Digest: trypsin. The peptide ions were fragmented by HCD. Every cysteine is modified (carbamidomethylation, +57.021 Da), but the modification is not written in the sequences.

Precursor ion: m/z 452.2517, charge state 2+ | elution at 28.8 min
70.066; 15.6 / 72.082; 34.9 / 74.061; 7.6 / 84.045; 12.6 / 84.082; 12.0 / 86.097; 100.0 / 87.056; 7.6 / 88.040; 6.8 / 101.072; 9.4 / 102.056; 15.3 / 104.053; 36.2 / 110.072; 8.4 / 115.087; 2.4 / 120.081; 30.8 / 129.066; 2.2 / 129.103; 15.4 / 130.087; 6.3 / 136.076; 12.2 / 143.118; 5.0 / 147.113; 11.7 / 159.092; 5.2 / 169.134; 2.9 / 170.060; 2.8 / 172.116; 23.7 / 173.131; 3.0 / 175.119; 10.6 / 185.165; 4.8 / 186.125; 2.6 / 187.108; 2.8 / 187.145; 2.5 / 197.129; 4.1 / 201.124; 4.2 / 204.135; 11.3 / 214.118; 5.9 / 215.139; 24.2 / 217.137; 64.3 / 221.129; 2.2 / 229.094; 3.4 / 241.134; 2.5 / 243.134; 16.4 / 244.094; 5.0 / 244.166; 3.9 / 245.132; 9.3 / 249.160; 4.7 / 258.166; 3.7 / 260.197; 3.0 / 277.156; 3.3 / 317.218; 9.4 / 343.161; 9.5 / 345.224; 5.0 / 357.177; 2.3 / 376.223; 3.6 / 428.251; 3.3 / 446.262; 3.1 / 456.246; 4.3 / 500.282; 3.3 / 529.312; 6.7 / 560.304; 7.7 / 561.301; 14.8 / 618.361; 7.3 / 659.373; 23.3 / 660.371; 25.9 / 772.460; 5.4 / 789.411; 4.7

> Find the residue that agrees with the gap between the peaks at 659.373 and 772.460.
gap=113.087; residue=leucine or isoleucine (L/I); residue mass=113.084

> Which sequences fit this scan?
MIVNELGK
Match confidence: 0.99

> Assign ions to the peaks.
147.113,y1 +K
204.135,y2 +G
317.218,y3 +L
446.262,y4 +E
560.304,y5 +N
659.373,y6 +V
772.460,y7 +I
245.132,b2 +MI
129.103,y1-H2O
130.087,y1-NH3
186.125,y2-H2O
187.108,y2-NH3
428.251,y4-H2O
217.137,a2
214.118,VN internal
215.139,EL-CO internal
243.134,EL internal
244.094,NE internal
343.161,VNE internal
357.177,NEL internal
456.246,IVNE internal
72.082,V immonium
84.045,E-H2O immonium
84.082,K-NH3 immonium
86.097,L/I immonium
87.056,N immonium
102.056,E immonium
104.053,M immonium

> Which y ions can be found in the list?
y1, y2, y3, y4, y5, y6 and y7.